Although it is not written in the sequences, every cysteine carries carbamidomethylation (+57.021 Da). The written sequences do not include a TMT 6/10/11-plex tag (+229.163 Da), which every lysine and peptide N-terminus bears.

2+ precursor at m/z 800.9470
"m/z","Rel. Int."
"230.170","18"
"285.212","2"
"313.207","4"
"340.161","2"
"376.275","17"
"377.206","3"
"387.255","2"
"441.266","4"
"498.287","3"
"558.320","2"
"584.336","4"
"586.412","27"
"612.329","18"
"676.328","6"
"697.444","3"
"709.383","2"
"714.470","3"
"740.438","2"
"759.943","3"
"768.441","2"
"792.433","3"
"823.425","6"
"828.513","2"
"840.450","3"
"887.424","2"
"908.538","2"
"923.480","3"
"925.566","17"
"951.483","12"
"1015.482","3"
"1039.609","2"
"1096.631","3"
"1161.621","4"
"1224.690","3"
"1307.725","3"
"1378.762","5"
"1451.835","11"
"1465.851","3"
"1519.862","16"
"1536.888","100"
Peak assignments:
230.170: cleaved tag
340.161: PNQ internal
376.275: y1
377.206: b1
441.266: b2-CH4SO
498.287: b3-CH4SO
586.412: y3
612.329: b4-CH4SO
676.328: b4
697.444: y4-NH3
709.383: b5-CH4SO
714.470: y4
792.433: precursor-NH3++
823.425: b6-CH4SO
828.513: y5
887.424: b6
908.538: y6-NH3
925.566: y6
951.483: b7-CH4SO
1015.482: b7
1039.609: y7
1096.631: y8
1161.621: b9-CH4SO
1224.690: y9
First choice: M[+15.9949]QGNPNQPIK, probability 0.99
Molecular formula: C63[13C]8H119N17[15N]2O20S; Theoretical neutral mass: 1599.8809 Da; Precursor mass error: -0.9 ppm; Explained intensity: 50%; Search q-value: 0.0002; Precursor neutral mass: 1599.879 Da

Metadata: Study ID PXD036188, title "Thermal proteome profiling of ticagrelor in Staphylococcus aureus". Sample origin: Staphylococcus aureus. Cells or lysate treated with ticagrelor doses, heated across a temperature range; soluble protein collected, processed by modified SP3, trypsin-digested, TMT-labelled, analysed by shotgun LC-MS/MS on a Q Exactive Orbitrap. Sample conditions: tmt mix: ticagrelor doses and temperatures (2D thermal proteome profiling). Cleavage enzyme: trypsin. MS used: Q Exactive.